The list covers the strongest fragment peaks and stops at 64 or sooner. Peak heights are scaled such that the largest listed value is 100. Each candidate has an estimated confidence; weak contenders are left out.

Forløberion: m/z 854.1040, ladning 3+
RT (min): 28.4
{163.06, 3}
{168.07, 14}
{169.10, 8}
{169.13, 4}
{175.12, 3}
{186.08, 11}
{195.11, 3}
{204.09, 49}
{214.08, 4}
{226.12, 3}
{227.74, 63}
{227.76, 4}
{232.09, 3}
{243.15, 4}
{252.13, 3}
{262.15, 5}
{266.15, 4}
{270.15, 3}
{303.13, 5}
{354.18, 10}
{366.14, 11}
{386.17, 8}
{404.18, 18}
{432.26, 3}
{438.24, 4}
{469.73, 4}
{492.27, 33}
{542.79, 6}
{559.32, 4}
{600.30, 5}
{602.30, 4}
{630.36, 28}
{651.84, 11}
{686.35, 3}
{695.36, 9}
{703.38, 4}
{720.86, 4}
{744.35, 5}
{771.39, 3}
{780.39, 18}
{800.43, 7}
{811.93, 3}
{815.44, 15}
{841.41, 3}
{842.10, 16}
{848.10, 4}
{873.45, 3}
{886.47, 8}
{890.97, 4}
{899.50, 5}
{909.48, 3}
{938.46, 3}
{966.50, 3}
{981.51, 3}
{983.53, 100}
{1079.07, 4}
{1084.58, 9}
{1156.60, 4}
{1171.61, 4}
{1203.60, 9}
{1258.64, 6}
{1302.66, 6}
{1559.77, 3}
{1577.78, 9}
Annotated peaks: 983.53 (y10) | 492.27 (y10 2+) | 630.36 (y6) | 404.18 (b5) | 815.44 (y8) | 354.18 (int(PAGQ)) | 1577.78 (b18) | 1203.60 (b14) | 1084.58 (y11) | 386.17 (b5-H2O) | 886.47 (y9) | 169.10 (int(PA)) | 1258.64 (y13) | 542.79 (y11 2+) | 1302.66 (b15) | 600.30 (b7) | 744.35 (b9) | 262.15 (y2) | 303.13 (b4) | 214.08 (b3-H2O) | 266.15 (int(PPA)) | 1156.60 (y25-NH3 2+) | 848.10 (prec-H2O 3+) | 1079.07 (y23 2+) | 438.24 (int(PVSGP)) | 559.32 (int(PPPPAV)) | 1171.61 (y12) | 938.46 (b11) | 175.12 (y1) | 1559.77 (b18-H2O) | 232.09 (b3) | 195.11 (int(PP)) | 966.50 (y10-NH3) | 841.41 (b10) | 226.12 (int(QP)) | 252.13 (int(GPP)) | 811.93 (y17 2+) | 432.26 (y4) | 270.15 (int(ATP))
Candidates, best first: {"SSGATPVSGPPPPAVSSTPAGQPTAVSR": "high"}
Modified residues: none
Chemical formula: C109H178N32O39
Monoisotopic mass: 2559.2929 Da
Precursor error: -1.1 ppm
Cleavages seen: 18 of 27
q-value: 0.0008
Observed mass: 2559.290 Da
Order taken from the database: S1-G3, P6-V7, S8-G9, P12-A14, G21-Q22, P23-T24, A25-V26

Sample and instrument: Digestion: trypsin. Tandem mass spectra were obtained by HCD.